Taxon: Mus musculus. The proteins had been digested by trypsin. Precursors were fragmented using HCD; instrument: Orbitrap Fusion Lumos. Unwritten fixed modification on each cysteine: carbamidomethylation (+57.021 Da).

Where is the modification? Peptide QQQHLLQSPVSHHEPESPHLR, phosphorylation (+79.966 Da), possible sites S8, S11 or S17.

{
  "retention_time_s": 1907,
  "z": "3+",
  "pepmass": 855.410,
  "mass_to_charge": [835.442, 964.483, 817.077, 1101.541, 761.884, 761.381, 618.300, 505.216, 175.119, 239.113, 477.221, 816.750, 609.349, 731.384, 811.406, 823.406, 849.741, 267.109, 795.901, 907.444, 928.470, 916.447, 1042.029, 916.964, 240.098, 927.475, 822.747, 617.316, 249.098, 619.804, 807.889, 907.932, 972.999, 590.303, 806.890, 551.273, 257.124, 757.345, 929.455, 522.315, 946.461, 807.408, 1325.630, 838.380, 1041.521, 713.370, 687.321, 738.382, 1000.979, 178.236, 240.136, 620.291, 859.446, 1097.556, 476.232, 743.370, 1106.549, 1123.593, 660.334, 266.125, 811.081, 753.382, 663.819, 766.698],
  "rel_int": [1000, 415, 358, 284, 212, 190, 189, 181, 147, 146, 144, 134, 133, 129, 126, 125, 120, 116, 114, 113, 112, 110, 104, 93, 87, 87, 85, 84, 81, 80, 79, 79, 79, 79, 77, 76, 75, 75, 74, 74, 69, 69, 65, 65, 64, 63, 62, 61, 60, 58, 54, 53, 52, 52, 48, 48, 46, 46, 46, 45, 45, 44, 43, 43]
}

The fragment evidence, b10++ at 620.291, y13++ at 761.381 and y11+ at 1325.630, agrees with S8 but not with S11. Ion(s) y7+ at 835.442, y8+ at 964.483 and y9+ at 1101.541: match for S8, no match for S17. The site is S8: QQQHLLQS[+79.9663]PVSHHEPESPHLR.

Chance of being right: 0.99
Peak labels:
y1+	175.12
b2-H2O+	239.11
b2-NH3+	240.10
internal HE-H2O	249.10
b2+	257.12
internal QH	266.13
internal HE	267.11
b4-NH3+	505.22
y4+	522.32
y9++	551.27
y5+	609.35
b5-H2O+	617.32
b5-NH3+	618.30
y10++	619.80
b10++	620.29
b11++	663.82
internal PVSHHE	687.32
b6-NH3+	731.38
y6+	738.38
y13++	761.38
y13++ isotope	761.88
prec-H3PO4+++	822.75
y7+	835.44
prec-NH3+++	849.74
b7-NH3+	859.45
b16-H3PO4++	929.46
y8+	964.48
y17-H3PO4++	973.00
y9+	1101.54
y11+	1325.63